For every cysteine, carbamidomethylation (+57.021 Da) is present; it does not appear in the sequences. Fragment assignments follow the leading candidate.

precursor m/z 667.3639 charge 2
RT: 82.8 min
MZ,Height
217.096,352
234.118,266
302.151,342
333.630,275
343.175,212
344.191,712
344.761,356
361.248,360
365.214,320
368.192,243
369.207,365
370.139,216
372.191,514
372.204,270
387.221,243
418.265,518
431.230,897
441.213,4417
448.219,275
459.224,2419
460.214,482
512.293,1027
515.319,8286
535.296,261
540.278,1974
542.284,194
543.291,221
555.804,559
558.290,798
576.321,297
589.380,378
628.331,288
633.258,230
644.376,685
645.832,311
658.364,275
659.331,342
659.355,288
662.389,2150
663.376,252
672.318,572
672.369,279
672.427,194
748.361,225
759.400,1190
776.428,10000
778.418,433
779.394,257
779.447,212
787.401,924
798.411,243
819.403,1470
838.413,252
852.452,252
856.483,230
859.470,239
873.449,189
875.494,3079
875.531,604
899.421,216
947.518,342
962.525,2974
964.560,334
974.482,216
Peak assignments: y3 +LTK (361.248) | y4 +G (418.265) | y5 +P (515.319) | y6 +F (662.389) | y7 +N (776.428) | y8 +V (875.494) | y9 +S (962.525) | b3 +(-17.03)-QLF (372.191) | b4 +S (459.224) | b5 +V (558.290) | b7 +NF (819.403) | y6-H2O (644.376) | y7-NH3 (759.400) | b4-H2O (441.213) | b5-H2O (540.278) | b8-NH3 (899.421) | a3 (344.191) | a4 (431.230) | prec-H2O++ (658.364) | internal FPG (302.151) | internal FSVN (448.219)
Likeliest peptide: (-17.03)-QLFSVNFPGLTK, probability 99%
PTMs: cyclisation to pyroglutamate on the N-terminus
Calculated monoisotopic mass: 1332.7078 Da
Explained intensity: 75%
Cleavages seen: 7 of 11
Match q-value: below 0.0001
Protein match: Dipeptidyl aminopeptidase/acylaminoacyl peptidase (SAMN05444388_111135, A0A1M5THK4)
Protein positions: 295-306

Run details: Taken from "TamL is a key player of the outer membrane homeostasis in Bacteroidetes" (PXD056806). Sample organism: Flavobacterium johnsoniae. Sample conditions: medium: CYE medium. Protein cleavage by trypsin. The measurements were made on timsTOF Pro.